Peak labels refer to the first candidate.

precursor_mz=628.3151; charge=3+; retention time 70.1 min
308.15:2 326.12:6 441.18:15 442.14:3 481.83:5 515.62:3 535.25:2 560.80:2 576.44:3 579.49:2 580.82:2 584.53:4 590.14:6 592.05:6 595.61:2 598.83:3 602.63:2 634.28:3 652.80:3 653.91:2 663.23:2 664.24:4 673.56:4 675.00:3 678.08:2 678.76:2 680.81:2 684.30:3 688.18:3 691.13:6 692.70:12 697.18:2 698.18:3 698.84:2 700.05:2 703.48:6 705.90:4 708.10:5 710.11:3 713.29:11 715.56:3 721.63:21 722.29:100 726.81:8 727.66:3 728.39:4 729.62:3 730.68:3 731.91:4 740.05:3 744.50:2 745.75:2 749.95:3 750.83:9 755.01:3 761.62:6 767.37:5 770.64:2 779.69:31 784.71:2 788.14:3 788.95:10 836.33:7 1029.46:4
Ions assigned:
326.12,b3
441.18,b4
442.14,b4 M+1
535.25,y4
634.28,y5
713.29,y13-NH3^2+ or y13-H2O^2+
722.29,y13^2+
779.69,y14^2+
1029.46,y9
Candidate: DPLDPTSKPGQIVC[Carbamidomethyl]EAR, almost certain, 99%
PTMs: carbamidomethylation on C14 | Calculated mass: 1881.9255 Da | Share of listed intensity explained: 44% | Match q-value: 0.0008 | Protein's organism: Schizosaccharomyces pombe | Neutral mass: 1881.923 Da | Cleavage: one end was not made by the enzyme | Order taken from the database: D1-L3, P5-K8, P9-I12, C14-R17

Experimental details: The sample comes from Schizosaccharomyces pombe OY26. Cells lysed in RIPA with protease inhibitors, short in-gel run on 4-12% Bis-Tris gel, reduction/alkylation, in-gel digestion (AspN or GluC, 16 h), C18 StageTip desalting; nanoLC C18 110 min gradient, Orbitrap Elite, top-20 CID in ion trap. The sample: strain: oy26; material: whole cell lysate; extract: in-gel digest with AspN. Digestion was done with Asp-N. The mass spectrometer used was LTQ Orbitrap Elite, with CID as the fragmentation method. Fragment masses are of low resolution, good to about 0.5 m/z.